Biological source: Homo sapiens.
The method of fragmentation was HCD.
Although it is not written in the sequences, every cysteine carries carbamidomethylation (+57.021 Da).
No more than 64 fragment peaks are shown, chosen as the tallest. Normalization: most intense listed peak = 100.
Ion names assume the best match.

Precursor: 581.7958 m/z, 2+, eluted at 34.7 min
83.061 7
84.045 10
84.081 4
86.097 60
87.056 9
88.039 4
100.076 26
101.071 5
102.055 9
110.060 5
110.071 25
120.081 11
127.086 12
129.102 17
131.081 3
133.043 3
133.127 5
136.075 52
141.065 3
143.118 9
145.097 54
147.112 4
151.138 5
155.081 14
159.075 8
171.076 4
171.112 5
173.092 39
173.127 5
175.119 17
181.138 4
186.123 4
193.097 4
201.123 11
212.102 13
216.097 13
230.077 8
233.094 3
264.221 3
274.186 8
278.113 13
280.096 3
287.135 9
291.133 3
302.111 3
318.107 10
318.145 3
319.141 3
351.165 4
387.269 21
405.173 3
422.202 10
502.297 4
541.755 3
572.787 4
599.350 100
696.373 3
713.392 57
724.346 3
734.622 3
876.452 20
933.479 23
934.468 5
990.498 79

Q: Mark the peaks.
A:
- 175.119: y1 +R
- 274.186: y2 +V
- 387.269: y3 +L
- 502.297: y4 +D
- 599.350: y5 +P
- 713.392: y6 +N
- 876.452: y7 +Y
- 933.479: y8 +G
- 990.498: y9 +G
- 173.092: b2 +AT
- 287.135: b4 +GG
- 696.373: y6-17
- 155.081: b2-18
- 212.102: b3-18
- 145.097: a2
- 572.787: precursor-18(2+)
- 131.081: int(TG-28)
- 141.065: int(TG-18)
- 159.075: int(TG)
- 216.097: int(TGG)
- 278.113: int(YN)
- 86.097: L/I immonium
- 87.056: N immonium
- 88.039: D immonium
- 136.075: Y immonium

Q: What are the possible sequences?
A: ATGGYNPDLVR (confidence 99%)